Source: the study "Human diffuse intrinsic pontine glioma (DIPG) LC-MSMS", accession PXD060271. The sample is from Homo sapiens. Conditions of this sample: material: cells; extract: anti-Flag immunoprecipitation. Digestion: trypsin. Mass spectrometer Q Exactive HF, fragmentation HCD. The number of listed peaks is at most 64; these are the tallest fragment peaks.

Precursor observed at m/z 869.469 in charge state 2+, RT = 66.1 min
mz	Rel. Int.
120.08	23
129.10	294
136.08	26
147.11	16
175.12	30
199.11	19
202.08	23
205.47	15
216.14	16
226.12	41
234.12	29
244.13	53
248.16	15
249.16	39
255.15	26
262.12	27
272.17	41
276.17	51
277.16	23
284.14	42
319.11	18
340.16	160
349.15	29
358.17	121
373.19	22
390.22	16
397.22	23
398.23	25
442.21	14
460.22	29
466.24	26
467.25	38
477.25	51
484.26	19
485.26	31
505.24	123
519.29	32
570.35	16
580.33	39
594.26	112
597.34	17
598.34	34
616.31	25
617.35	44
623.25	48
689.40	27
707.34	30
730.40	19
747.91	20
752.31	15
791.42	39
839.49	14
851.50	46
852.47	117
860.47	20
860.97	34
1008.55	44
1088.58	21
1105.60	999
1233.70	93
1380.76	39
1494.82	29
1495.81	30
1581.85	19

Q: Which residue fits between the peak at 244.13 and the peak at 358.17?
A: Difference 114.04, in line with asparagine (N) (residue mass 114.04).

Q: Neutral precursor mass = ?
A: 1736.923 Da, calculated as (m/z − 1.00728) × 2.

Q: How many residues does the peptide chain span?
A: 16 residues.

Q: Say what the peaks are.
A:
- 175.12: y1
- 519.29: y5
- 689.40: y7
- 1008.55: y10
- 1105.60: y11
- 1233.70: y12
- 617.35: y12(2+)
- 1380.76: y13
- 1494.82: y14
- 747.91: y14(2+)
- 1581.85: y15
- 791.42: y15(2+)
- 244.13: b2
- 358.17: b3
- 505.24: b4
- 730.40: b6
- 1088.58: y11-17
- 226.12: b2-18
- 340.16: b3-18
- 616.31: b5-17
- 129.10: a1
- 216.14: a2
- 477.25: a4
- 202.08: internal SN
- 234.12: internal NF-28
- 262.12: internal NF
- 276.17: internal FK
- 349.15: internal SNF
- 390.22: internal NFK
- 120.08: imm F
- 136.08: imm Y

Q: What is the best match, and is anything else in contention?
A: {"(cam)-VSNFKPGVYAVSVTGR": "90%"}

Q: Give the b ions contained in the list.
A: b2, b3, b4 and b6.

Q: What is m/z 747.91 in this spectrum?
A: The identity of the m/z 747.91 peak is y14(2+): the last 14 residues (NFKPGVYAVSVTGR), charge 2+.

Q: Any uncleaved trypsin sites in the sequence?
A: Count: 0.

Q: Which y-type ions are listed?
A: y1, y5, y7, y10, y11, y12, y13, y14 and y15.